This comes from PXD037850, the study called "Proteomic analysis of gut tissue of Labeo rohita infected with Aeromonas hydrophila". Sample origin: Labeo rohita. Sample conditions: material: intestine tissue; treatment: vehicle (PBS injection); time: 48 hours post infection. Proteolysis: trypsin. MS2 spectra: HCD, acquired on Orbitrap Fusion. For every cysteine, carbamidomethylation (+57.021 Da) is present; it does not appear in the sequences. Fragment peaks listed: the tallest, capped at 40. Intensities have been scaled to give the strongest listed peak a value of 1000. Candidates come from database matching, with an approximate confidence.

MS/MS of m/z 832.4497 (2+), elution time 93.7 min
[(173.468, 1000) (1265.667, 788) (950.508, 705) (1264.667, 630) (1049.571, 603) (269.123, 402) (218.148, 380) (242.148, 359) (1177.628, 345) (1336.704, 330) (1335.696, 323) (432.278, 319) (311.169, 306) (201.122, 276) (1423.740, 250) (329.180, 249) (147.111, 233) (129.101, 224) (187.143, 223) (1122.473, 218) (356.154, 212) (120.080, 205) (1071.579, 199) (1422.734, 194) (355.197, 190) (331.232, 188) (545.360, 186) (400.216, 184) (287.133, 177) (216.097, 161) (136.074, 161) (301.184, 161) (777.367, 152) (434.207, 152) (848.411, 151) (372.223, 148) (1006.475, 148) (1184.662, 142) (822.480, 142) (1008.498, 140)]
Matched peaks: 120.080 immonium F, 129.101 y1-H2O, 147.111 y1, 201.122 y2-NH3, 216.097 internal-SQ, 218.148 y2, 242.148 b3, 269.123 internal-ASQ-H2O, 287.133 internal-ASQ, 301.184 a4, 311.169 b4-H2O, 329.180 b4, 331.232 y3, 372.223 a5, 400.216 b5, 432.278 y4, 545.360 y5, 950.508 y8, 1049.571 y9, 1177.628 y10, 1264.667 y11, 1265.667 y11 13C, 1335.696 y12, 1336.704 y12 13C, 1422.734 y13, 1423.740 y13 13C
Possible identities:
* AGLSASQVEEFLTLAK [0.99]
PTMs: none; Formula: C74H122N18O25; Theoretical neutral mass: 1662.8829 Da; Mass error: +1.2 ppm; Taxon: Labeo rohita; Observed mass: 1662.885 Da